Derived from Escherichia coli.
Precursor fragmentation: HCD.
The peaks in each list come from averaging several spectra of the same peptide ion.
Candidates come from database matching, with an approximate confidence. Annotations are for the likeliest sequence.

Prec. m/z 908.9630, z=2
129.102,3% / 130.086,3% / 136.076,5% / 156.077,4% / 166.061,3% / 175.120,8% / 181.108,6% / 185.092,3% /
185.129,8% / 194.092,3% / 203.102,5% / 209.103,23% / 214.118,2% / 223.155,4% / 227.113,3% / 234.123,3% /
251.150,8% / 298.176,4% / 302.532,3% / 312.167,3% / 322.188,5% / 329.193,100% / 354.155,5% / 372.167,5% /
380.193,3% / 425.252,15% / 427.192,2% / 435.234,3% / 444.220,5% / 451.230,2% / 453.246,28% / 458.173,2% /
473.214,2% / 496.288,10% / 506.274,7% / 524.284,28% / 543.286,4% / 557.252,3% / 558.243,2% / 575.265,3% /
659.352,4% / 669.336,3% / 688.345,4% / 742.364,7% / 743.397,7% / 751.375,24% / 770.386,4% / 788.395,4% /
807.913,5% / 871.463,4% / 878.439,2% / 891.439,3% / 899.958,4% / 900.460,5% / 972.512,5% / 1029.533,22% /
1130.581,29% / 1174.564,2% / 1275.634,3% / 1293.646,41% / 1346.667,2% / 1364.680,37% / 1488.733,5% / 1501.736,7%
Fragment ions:
175.120 → y1 +R
329.193 → y3 +GP
444.220 → y4 +D
543.286 → y5 +V
871.463 → y8 +QSL
972.512 → y9 +T
1029.533 → y10 +G
1130.581 → y11 +T
1293.646 → y12 +Y
1364.680 → y13 +A
1501.736 → y14 +H
751.375 → y14(2+)
807.913 → y15(2+) +I
203.102 → b2 +TT
453.246 → b4 +IH
524.284 → b5 +A
788.395 → b7 +YT
1488.733 → b14
312.167 → y3-NH3
427.192 → y4-NH3
1275.634 → y12-H2O
1346.667 → y13-H2O
742.364 → y14-H2O(2+)
185.092 → b2-H2O
298.176 → b3-H2O
435.234 → b4-H2O
506.274 → b5-H2O
669.336 → b6-H2O
770.386 → b7-H2O
425.252 → a4
496.288 → a5
899.958 → prec-H2O(2+)
181.108 → internal HA-CO
209.103 → internal HA
223.155 → internal IH-CO
251.150 → internal IH
322.188 → internal IHA
372.167 → internal HAY
473.214 → internal HAYT
136.076 → Y immonium
900.460 → prec-H2O(2+) iso1
Candidate peptides: {"TTIHAYTGTQSLVDGPR": 0.99}
Molecular formula: C78H125N23O27
Calculated monoisotopic mass: 1815.9115 Da
Order not shown by the fragments: Q10-L12, G15-P16